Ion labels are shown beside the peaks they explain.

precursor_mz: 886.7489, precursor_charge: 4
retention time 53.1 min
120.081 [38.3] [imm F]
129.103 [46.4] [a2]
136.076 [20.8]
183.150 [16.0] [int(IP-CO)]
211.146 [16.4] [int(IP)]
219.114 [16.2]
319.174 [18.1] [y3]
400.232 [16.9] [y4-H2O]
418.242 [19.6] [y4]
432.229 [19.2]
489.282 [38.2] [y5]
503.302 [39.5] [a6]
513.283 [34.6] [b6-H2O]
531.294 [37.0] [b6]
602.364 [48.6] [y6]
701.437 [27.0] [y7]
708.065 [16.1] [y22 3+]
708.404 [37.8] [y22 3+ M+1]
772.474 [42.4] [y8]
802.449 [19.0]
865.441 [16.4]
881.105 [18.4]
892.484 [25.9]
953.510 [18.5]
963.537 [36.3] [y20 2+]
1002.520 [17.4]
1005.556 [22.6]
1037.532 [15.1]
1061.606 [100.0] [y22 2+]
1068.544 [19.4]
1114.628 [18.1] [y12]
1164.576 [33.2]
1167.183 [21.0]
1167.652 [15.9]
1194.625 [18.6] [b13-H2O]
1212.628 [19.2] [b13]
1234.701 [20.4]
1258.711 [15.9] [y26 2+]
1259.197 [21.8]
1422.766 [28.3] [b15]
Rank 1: GVGFGIPLAESPSPLPVGVGEVLKEGEGVAVIAVGSR
Assignment confidence: 90%
Other candidates: none in contention
Chemical formula: C160H263N41O49; Monoisotopic mass: 3542.9348 Da; Precursor mass error: +8.9 ppm; Backbone bonds with an ion: 12 of 36; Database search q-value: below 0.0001; Protein's organism: Nitratidesulfovibrio vulgaris

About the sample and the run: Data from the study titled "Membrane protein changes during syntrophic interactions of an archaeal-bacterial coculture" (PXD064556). Species in the dataset: Nitratidesulfovibrio vulgaris str. Hildenborough and Methanococcus maripaludis S2. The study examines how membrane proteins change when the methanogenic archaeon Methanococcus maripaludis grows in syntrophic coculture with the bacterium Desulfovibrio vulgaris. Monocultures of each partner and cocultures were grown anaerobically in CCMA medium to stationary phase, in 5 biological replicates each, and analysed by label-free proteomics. Experimental condition: material: whole cells; medium: CCMA medium, anaerobic, 37 °C; time: stationary phase. For digestion, trypsin was used. Instrument and fragmentation method: Orbitrap Exploris 480, HCD.